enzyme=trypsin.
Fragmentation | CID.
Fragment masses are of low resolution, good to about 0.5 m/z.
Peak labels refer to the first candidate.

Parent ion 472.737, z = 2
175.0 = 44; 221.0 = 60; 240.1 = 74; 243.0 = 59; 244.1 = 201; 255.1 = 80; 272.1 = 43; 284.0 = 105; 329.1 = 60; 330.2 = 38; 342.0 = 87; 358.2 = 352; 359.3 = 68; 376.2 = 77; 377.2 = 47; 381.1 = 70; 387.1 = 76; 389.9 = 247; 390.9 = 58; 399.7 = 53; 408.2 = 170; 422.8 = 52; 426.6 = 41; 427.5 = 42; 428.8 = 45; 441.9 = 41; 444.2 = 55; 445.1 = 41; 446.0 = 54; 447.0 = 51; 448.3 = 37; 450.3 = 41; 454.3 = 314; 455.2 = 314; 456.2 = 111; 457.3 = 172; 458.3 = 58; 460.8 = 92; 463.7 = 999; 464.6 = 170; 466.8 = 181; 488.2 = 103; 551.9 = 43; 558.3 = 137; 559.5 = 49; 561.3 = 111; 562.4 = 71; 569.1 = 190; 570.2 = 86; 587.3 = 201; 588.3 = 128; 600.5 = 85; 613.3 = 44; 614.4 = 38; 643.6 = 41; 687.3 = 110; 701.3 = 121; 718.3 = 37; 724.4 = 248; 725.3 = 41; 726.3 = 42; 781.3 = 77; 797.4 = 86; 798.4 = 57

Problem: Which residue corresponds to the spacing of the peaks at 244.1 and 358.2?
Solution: With a residue mass of 114.0, asparagine (N) matches the gap of 114.1.

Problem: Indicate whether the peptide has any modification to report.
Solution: Yes: acetylation on the N-terminus.

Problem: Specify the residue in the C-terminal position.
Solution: K, that is, lysine.

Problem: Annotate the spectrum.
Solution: y2 +PK (244.1) | y3 +N (358.2) | y4 +V (457.3) | y5 +T (558.3) | y6 +E (687.3) | y7++ +Q (408.2) | b3 +[Acetyl]-SQE (387.1) | b4 +T (488.2) | b5 +V (587.3) | b6 +N (701.3) | y7-H2O (797.4) | b2-H2O (240.1) | b7-NH3 (781.3) | parent-H2O++ (463.7) | y4 isotope (458.3)

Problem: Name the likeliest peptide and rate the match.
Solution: [Acetyl]-SQETVNPK
Confidence in the match: 99%
Close rivals: none

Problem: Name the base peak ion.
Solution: That peak, m/z 463.7, is parent-H2O++: the whole peptide after loss of water.

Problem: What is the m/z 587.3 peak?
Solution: You are looking at b5 at m/z 587.3, which corresponds to the first 5 residues (SQETV), charge 1+.

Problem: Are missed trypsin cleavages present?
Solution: Count: 0.